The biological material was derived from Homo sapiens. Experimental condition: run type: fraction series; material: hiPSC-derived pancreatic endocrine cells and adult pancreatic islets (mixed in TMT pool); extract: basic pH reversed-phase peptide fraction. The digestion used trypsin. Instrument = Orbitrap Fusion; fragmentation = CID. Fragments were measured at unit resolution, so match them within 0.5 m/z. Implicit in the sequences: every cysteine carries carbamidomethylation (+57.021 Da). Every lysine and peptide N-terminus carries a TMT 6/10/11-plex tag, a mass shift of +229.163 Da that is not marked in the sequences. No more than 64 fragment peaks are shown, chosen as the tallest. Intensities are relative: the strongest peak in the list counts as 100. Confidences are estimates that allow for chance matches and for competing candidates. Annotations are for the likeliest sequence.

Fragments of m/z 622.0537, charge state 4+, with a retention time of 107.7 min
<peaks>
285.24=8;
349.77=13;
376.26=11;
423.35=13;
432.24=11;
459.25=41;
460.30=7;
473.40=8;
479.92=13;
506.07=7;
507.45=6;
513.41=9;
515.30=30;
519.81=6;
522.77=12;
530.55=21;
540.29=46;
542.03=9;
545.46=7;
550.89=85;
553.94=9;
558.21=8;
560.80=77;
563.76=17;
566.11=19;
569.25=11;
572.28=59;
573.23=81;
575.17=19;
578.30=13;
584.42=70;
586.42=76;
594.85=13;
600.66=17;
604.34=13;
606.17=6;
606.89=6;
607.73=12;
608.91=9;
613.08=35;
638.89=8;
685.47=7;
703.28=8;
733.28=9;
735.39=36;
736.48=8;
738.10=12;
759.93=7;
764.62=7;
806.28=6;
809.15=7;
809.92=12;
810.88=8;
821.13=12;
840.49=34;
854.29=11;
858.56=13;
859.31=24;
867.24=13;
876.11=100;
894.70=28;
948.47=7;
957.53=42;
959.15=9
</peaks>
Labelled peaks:
* 459.25 = y_4
* 572.28 = y_5
* 735.39 = y_6
* 806.28 = y_7
* 764.62 = y_12^2
* 821.13 = y_13^2
* 894.70 = y_14^2
* 959.15 = y_15^2
* 685.47 = y_16^3
* 432.24 = b_2
* 569.25 = b_3
* 285.24 = b_3^2
* 349.77 = b_4^2
* 423.35 = b_5^2
* 479.92 = b_6^2
* 703.28 = b_9^2
* 522.77 = b_10^3
* 840.49 = b_11^2
* 560.80 = b_11^3
* 876.11 = b_12^2
* 584.42 = b_12^3
* 957.53 = b_13^2
* 948.47 = b_13-18^2
* 460.30 = y_4 M+1
* 736.48 = y_6 M+1
Plausible peptides:
1. SDHEFLFHYCNAYLNAVR (prob. 0.99)
Mods: only the fixed ones; Formula: C110[13C]4H162N29[15N]O31S; Monoisotopic mass: 2484.1848 Da; Error: +0.4 ppm; Intensity explained: 47%; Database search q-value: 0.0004; Source protein: Steryl-sulfatase (STS, P08842); Order taken from the database: S1-D2, F7-Y9, N15-R18